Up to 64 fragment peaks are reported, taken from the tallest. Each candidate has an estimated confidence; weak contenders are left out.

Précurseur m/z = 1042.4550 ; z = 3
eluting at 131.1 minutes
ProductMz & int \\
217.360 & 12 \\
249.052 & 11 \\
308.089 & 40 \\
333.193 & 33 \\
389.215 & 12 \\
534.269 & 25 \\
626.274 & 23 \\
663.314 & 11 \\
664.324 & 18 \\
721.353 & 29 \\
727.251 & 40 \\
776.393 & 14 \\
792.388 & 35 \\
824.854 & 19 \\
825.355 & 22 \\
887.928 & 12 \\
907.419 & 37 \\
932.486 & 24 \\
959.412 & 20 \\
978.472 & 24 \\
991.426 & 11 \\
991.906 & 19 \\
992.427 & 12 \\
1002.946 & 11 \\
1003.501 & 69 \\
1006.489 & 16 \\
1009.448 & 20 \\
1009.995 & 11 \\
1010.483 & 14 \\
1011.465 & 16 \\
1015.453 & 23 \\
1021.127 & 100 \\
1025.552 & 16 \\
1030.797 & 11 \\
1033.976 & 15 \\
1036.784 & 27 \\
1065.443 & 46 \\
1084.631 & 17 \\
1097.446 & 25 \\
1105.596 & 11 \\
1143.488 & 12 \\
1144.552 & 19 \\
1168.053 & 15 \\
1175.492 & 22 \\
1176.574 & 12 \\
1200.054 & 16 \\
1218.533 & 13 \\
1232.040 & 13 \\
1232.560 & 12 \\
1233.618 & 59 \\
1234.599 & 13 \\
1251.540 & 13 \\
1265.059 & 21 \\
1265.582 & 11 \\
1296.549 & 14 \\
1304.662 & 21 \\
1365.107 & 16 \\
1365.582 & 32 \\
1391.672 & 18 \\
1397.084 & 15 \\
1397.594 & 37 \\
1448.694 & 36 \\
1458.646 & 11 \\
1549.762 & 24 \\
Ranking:
1) (ac)-SSEHEDRPRDNGPEGM(ox)EPDGVIESNWK: fairly high
Mods: acetylation on the N-terminus and oxidation on M16 | Chemical formula: C128H193N39O51S | Monoisotopic mass: 3124.3428 Da | Precursor mass error: +0.1 ppm | Matched intensity: 39% | Bond coverage: 10 of 26 | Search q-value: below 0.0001 | Protein match: RNA helicase (eif4a1a, Q802C9) | Taxon: Danio rerio | Observed mass: 3124.343 Da | Order not shown by the fragments: S1-D6, R7-D10, G12-E14, G15-E17, P18-D19, G20-V21, S24-N25, W26-K27
Peak labels:
y2 333.19
y4 534.27
y5 663.31
y6 776.39
y8 932.49
y10 1144.55
y21^2 1200.05
b6 727.25
b10 1251.54
b10^2 626.27
b11 1365.58
b14^2 824.85
b19^2 1097.45
b21^2 1175.49
b22^2 1232.04
b23^2 1296.55
b25^2 1397.08
y21-CH4SO^2 1168.05
parent-CH4SO^3 1021.13
parent-NH3^3 1036.78
b14^2 M+1 825.36
b25^2 M+1 1397.59

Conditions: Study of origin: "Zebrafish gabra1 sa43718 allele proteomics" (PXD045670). Taxonomy: Danio rerio. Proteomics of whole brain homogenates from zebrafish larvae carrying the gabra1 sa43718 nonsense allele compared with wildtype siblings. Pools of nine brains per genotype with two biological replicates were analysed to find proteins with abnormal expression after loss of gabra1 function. The sample: material: whole brain homogenate. Digested with trypsin. Instrument = Q Exactive.